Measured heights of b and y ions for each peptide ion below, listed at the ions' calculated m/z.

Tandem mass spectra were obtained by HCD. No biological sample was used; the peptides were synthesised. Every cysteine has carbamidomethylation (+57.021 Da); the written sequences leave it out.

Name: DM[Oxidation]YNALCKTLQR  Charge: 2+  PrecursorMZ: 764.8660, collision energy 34
    {263.070, 100} <b2>
    {805.435, 88} <y6>
    {918.519, 63} <y7>
    {517.309, 49} <y4>
    {989.556, 48} <y8>
    {633.835, 43} <y10(2+)>
    {1103.599, 41} <y9>
    {175.119, 41} <y1>
    {645.404, 35} <y5>
    {611.213, 26} <b5>
    {416.262, 25} <y3>
    {552.303, 25} <y9(2+)>
    {303.178, 21} <y2>
    {1266.662, 20} <y10>
    {495.282, 13} <y8(2+)>
    {426.133, 13} <b3>
    {707.352, 13} <y11(2+)>
    {540.176, 10} <b4>
    {459.763, 7} <y7(2+)>
    {403.221, 7} <y6(2+)>

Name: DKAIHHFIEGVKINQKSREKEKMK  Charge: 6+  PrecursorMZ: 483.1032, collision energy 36
    {147.113, 100} <y1>
    {518.284, 71} <y8(2+)>
    {425.222, 69} <b7(2+)>
    {565.309, 58} <b5>
    {549.651, 57} <y13(3+)>
    {278.153, 55} <y2>
    {644.695, 49} <y16(3+)>
    {703.383, 49} <y11(2+)>
    {601.680, 40} <y15(3+)>
    {351.688, 40} <b6(2+)>
    {759.925, 39} <y12(2+)>
    {315.166, 31} <b3>
    {244.129, 31} <b2>
    {574.796, 31} <b10(2+)>
    {459.254, 30} <b12(3+)>
    {481.764, 30} <b8(2+)>
    {582.332, 30} <y9(2+)>
    {506.952, 29} <y12(3+)>
    {406.248, 22} <y3>
    {535.291, 21} <y4>
    {646.361, 19} <y10(2+)>
    {469.258, 19} <y11(3+)>
    {546.285, 19} <b9(2+)>
    {823.972, 18} <y13(2+)>
    {428.250, 17} <b4>
    {283.158, 15} <b5(2+)>
    {682.389, 13} <y17(3+)>
    {474.768, 12} <y7(2+)>
    {624.330, 11} <b11(2+)>
    {702.368, 10} <b6>
    {731.412, 9} <y18(3+)>
    {849.437, 7} <b7>
    {688.378, 5} <b12(2+)>
    {966.538, 5} <y16(2+)>
    {777.099, 5} <y19(3+)>
    {663.386, 5} <y5>
    {902.017, 5} <y15(2+)>
    {388.557, 5} <y9(3+)>
    {582.673, 4} <y14(3+)>
    {792.428, 4} <y6>
    {496.949, 3} <b13(3+)>
    {364.526, 3} <b9(3+)>
    {534.963, 3} <b14(3+)>
    {332.197, 2} <y5(2+)>
    {203.628, 2} <y3(2+)>

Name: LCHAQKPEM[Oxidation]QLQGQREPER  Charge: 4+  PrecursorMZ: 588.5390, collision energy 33
    {693.345, 100} <y17(3+)>
    {807.389, 90} <y13(2+)>
    {647.658, 41} <y16(3+)>
    {538.595, 30} <y13(3+)>
    {175.119, 26} <y1>
    {274.122, 25} <b2>
    {411.181, 23} <b3>
    {401.214, 22} <y3>
    {694.341, 21} <y11(2+)>
    {620.823, 21} <y10(2+)>
    {556.794, 18} <y9(2+)>
    {500.252, 16} <y8(2+)>
    {556.255, 16} <b9(2+)>
    {871.436, 15} <y14(2+)>
    {871.438, 15} <y7>
    {581.293, 15} <y14(3+)>
    {935.465, 15} <y15(2+)>
    {746.688, 11} <y18(3+)>
    {758.862, 11} <y12(2+)>
    {610.277, 10} <b5>
    {970.984, 10} <y16(2+)>
    {482.218, 9} <b4>
    {738.372, 7} <b6>
    {530.257, 6} <y4>
    {436.223, 5} <y7(2+)>
    {620.284, 5} <b10(2+)>
    {650.981, 3} <b16(3+)>
    {623.979, 3} <y15(3+)>
    {482.737, 3} <b8(2+)>
    {463.230, 2} <y11(3+)>
    {726.346, 2} <b18(3+)>

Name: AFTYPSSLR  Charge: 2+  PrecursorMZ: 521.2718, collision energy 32
    {559.320, 100} <y5>
    {823.431, 42} <y7>
    {219.113, 24} <b2>
    {722.383, 21} <y6>
    {320.160, 14} <b3>
    {280.164, 13} <y5(2+)>
    {462.267, 5} <y4>
    {175.119, 4} <y1>
    {361.695, 3} <y6(2+)>
    {375.235, 1} <y3>
    {288.203, 1} <y2>
    {970.499, 1} <y8>
    {483.224, 1} <b4>

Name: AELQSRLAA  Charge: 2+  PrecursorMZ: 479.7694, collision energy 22
    {201.087, 100} <b2>
    {758.452, 94} <y7>
    {379.730, 92} <y7(2+)>
    {645.368, 81} <y6>
    {435.246, 72} <b8(2+)>
    {517.309, 65} <y5>
    {798.447, 40} <b7>
    {399.727, 28} <b7(2+)>
    {314.171, 26} <b3>
    {685.363, 21} <b6>
    {161.092, 20} <y2>
    {343.185, 11} <b6(2+)>
    {442.230, 11} <b4>
    {430.277, 8} <y4>
    {869.484, 8} <b8>
    {444.251, 7} <y8(2+)>
    {274.176, 4} <y3>
    {887.495, 3} <y8>
    {323.188, 2} <y6(2+)>
    {529.262, 2} <b5>

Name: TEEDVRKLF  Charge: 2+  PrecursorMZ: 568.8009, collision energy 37
    {662.435, 100} <y5>
    {906.504, 92} <y7>
    {231.098, 60} <b2>
    {777.462, 43} <y6>
    {858.432, 21} <b7>
    {166.086, 18} <y1>
    {1035.547, 17} <y8>
    {486.261, 16} <b8(2+)>
    {563.366, 16} <y4>
    {518.277, 10} <y8(2+)>
    {453.756, 9} <y7(2+)>
    {407.265, 6} <y3>
    {331.721, 6} <y5(2+)>
    {279.170, 5} <y2>
    {475.167, 5} <b4>
    {730.337, 4} <b6>
    {360.140, 4} <b3>
    {389.235, 3} <y6(2+)>
    {971.516, 2} <b8>
    {429.719, 1} <b7(2+)>
    {574.235, 1} <b5>

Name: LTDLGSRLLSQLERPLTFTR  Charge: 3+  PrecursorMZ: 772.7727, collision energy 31
    {734.420, 100} <y6>
    {175.119, 100} <y1>
    {445.764, 72} <y7(2+)>
    {791.949, 66} <b14(2+)>
    {1071.599, 52} <b19(2+)>
    {330.166, 47} <b3>
    {215.139, 39} <b2>
    {787.457, 37} <y13(2+)>
    {730.915, 28} <y12(2+)>
    {743.405, 16} <b7>
    {524.283, 14} <y4>
    {674.373, 13} <y11(2+)>
    {510.285, 11} <y8(2+)>

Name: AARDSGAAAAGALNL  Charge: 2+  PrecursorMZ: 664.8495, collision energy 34
    {970.470, 100} <b12>
    {450.220, 84} <b11(2+)>
    {386.191, 78} <b9(2+)>
    {246.145, 57} <y2>
    {771.374, 52} <b9>
    {899.433, 50} <b11>
    {421.709, 50} <b10(2+)>
    {700.337, 41} <b8>
    {842.411, 36} <b10>
    {1083.554, 32} <b13>
    {350.672, 29} <b8(2+)>
    {629.300, 17} <b7>
    {485.739, 13} <b12(2+)>
    {359.229, 9} <y3>
    {132.102, 7} <y1>
    {299.183, 6} <b3>
    {143.081, 6} <b2>
    {414.210, 5} <b4>
    {558.263, 4} <b6>
    {1197.597, 3} <b14>
    {501.242, 3} <b5>
    {542.281, 2} <b13(2+)>
    {315.154, 2} <b7(2+)>
    {599.302, 1} <b14(2+)>
    {487.287, 1} <y5>
    {430.266, 1} <y4>

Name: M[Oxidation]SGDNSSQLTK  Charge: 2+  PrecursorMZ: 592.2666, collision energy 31
    {949.458, 100} <y9>
    {147.113, 86} <y1>
    {248.160, 81} <y2>
    {235.075, 56} <b2>
    {1036.491, 50} <y10>
    {777.410, 49} <y7>
    {663.367, 44} <y6>
    {361.245, 44} <y3>
    {576.335, 33} <y5>
    {892.437, 19} <y8>
    {489.303, 15} <y4>
    {407.123, 14} <b4>

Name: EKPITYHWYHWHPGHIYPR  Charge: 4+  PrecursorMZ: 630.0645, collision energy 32
    {839.452, 100} <y7>
    {754.038, 63} <y17(3+)>
    {420.230, 49} <y7(2+)>
    {683.992, 27} <y15(3+)>
    {1025.485, 25} <y15(2+)>
    {824.900, 25} <y12(2+)>
    {893.429, 21} <y13(2+)>
    {976.511, 20} <y8>
    {548.319, 20} <y4>
    {731.860, 20} <y11(2+)>
    {435.229, 19} <b7(2+)>
    {435.235, 19} <y3>
    {650.328, 19} <y10(2+)>
    {343.193, 19} <y5(2+)>
    {742.399, 14} <y6>
    {488.759, 12} <y8(2+)>
    {721.687, 10} <y16(3+)>
    {685.378, 10} <y5>
    {595.955, 10} <y13(3+)>
    {974.961, 10} <y14(2+)>
    {1162.590, 10} <y9>
    {272.172, 9} <y2>
    {581.799, 8} <y9(2+)>
    {550.269, 8} <y12(3+)>
    {371.703, 7} <y6(2+)>
    {175.119, 6} <y1>
    {1082.027, 5} <y16(2+)>
    {1299.649, 4} <y10>
    {1462.713, 3} <y11>
    {678.330, 3} <b10(2+)>
    {433.888, 2} <y10(3+)>
    {258.145, 2} <b2>
    {1648.792, 1} <y12>

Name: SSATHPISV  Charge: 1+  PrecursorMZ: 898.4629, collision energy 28
    {484.215, 100} <b5>
    {415.255, 31} <y4>
    {694.352, 31} <b7>
    {781.384, 16} <b8>
    {552.314, 14} <y5>
    {581.268, 10} <b6>
    {653.362, 7} <y6>
    {724.399, 4} <y7>
    {347.156, 3} <b4>
    {205.118, 3} <y2>
    {318.202, 1} <y3>

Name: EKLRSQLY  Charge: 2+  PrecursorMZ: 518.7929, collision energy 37
    {779.441, 100} <y6>
    {182.081, 83} <y1>
    {742.421, 63} <b6>
    {666.357, 29} <y5>
    {295.165, 22} <y2>
    {855.505, 17} <b7>
    {614.362, 12} <b5>
    {527.330, 10} <b4>
    {454.272, 8} <y7(2+)>
    {371.229, 7} <b3>
    {371.714, 7} <b6(2+)>
    {907.536, 6} <y7>
    {428.256, 4} <b7(2+)>
    {258.145, 4} <b2>

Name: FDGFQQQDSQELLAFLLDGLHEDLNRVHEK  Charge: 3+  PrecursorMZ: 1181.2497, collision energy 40
    {320.124, 100} <b3>
    {263.103, 62} <b2>
    {1446.745, 53} <y12>
    {895.511, 44} <y7>
    {1276.639, 25} <y10>
    {413.214, 23} <y3>
    {1010.538, 22} <y8>
    {1139.580, 18} <y9>
    {638.823, 16} <y10(2+)>
    {1674.856, 14} <y14>
    {1561.772, 14} <y13>
    {723.876, 13} <y12(2+)>
    {782.427, 10} <y6>
    {1787.940, 9} <y15>
    {595.251, 8} <b5>
    {467.193, 8} <b4>
    {837.932, 7} <y14(2+)>
    {1003.526, 6} <y17(2+)>
    {668.384, 6} <y5>
    {512.283, 6} <y4>
    {894.474, 6} <y15(2+)>
    {1389.723, 5} <y11>
    {781.390, 5} <y13(2+)>
    {723.310, 4} <b6>
    {968.008, 4} <y16(2+)>
    {1060.068, 3} <y18(2+)>
    {147.113, 3} <y1>
    {695.365, 3} <y11(2+)>

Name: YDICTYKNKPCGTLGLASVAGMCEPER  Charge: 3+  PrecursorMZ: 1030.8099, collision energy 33
    {279.098, 100} <b2>
    {949.387, 87} <y8>
    {1135.487, 75} <y10>
    {878.349, 67} <y7>
    {1206.524, 63} <y11>
    {401.214, 60} <y3>
    {175.119, 53} <y1>
    {1376.630, 52} <y13>
    {1048.455, 37} <y9>
    {1319.608, 28} <y12>
    {392.182, 25} <b3>
    {530.257, 19} <y4>
    {1489.714, 15} <y14>
    {1058.461, 14} <b8>